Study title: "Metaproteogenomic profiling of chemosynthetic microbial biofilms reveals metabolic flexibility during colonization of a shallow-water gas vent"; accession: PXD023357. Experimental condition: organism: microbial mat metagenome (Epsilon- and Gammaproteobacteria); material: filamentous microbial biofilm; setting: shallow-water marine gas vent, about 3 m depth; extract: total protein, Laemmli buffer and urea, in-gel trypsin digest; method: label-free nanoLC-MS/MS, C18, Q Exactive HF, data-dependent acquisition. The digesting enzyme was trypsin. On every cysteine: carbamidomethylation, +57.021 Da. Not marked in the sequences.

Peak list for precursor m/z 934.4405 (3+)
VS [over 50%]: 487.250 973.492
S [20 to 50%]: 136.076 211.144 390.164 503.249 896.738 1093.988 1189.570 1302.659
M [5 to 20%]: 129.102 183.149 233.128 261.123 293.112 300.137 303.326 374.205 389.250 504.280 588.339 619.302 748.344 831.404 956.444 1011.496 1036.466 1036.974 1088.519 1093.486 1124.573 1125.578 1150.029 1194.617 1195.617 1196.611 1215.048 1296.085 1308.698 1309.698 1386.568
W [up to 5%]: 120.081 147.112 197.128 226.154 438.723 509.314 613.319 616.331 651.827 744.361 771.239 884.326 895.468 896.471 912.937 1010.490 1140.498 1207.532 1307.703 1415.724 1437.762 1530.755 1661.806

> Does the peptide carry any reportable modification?
No, none.

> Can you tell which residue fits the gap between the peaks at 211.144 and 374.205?
The distance between the peaks is 163.061, which fits the residue mass of tyrosine (Y), 163.063.

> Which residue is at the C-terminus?
R (arginine).

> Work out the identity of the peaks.
136.08 [Imm-Y]; 183.15 [a2]; 211.14 [b2]; 226.15 [int. PK]; 233.13 [int. PY-CO]; 261.12 [int. PY]; 293.11 [int. YE]; 374.21 [b3]; 389.25 [y3]; 390.16 [int. PYE]; 438.72 [y7^2+]; 487.25 [y8^2+]; 503.25 [b4]; 504.28 [y4]; 588.34 [a5]; 616.33 [b5]; 619.30 [y5]; 651.83 [y11^2+]; 748.34 [y6]; 831.40 [y14^2+]; 896.74 [y22^3+]; 912.94 [y15^2+]; 956.44 [y16^2+]; 973.49 [y8]; 1036.47 [y17^2+]; 1036.97 [y17^2+ M+1]; 1088.52 [y9]; 1093.49 [y18^2+]; 1093.99 [y18^2+ M+1]; 1140.50 [b9]; 1150.03 [y19^2+]; 1189.57 [y10]; 1296.09 [y21^2+]; 1302.66 [y11]; 1386.57 [b11]; 1415.72 [y12]; 1530.76 [y13]; 1661.81 [y14]

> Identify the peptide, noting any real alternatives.
LPYELNCSYMDILTDPKEDDTLR
Posterior probability: 0.99
Other contenders: none found